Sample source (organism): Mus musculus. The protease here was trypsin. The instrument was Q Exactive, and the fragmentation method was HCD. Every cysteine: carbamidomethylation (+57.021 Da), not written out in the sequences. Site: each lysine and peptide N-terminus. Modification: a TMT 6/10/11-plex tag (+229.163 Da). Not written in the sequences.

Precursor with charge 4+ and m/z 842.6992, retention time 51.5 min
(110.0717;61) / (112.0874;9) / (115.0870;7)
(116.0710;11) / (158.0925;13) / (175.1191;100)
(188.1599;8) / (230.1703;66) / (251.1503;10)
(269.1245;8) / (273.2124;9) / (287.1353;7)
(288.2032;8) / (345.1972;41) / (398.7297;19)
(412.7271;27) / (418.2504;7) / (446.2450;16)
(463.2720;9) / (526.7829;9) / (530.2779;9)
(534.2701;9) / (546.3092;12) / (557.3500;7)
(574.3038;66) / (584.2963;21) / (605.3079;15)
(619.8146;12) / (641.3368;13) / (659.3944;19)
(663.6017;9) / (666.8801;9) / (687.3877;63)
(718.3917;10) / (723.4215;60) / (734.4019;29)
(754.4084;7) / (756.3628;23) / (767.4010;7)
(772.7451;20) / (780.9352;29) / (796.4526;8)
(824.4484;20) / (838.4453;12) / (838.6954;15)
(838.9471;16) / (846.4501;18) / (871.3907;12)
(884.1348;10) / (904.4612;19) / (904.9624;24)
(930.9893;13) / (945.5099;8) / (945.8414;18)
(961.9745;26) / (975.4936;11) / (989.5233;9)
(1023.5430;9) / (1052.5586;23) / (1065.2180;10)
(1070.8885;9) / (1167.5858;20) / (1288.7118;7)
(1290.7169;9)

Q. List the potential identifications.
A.
1. DTQLHLDDALRGQDDLKEQLAMVER: 0.99

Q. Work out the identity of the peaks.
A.
110.0717  H immonium
112.0874  R-NH3 immonium
158.0925  y1-NH3
175.1191  y1
230.1703  tag ion
251.1503  LH internal
287.1353  y2-NH3
345.1972  b1
412.7271  b5++
418.2504  a2
446.2450  b2
526.7829  b7++
534.2701  y4
546.3092  a3
574.3038  b3
584.2963  b8++
605.3079  y5
619.8146  b9++
659.3944  a4
666.8801  y9++
687.3877  b4
718.3917  y6
723.4215  y10++
734.4019  y17+++
754.4084  b11++
772.7451  y18+++
780.9352  y11++
796.4526  a5
824.4484  b5
838.4453  y12++
838.9471  y12++ 13C
846.4501  y7
884.1348  b19+++
904.4612  b14++
904.9624  b14++ 13C
930.9893  y14++
945.5099  b21+++
945.8414  b21+++ 13C
961.9745  b15++
975.4936  y8
1052.5586  b7
1065.2180  b24+++
1167.5858  b8

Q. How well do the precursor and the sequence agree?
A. The deviation from the calculated m/z of 842.6975 is +2.1 ppm.

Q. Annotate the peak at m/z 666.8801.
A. The peak at m/z 666.8801 is the ion y9++, which here means the last 9 residues (KEQLAMVER), charge 2+.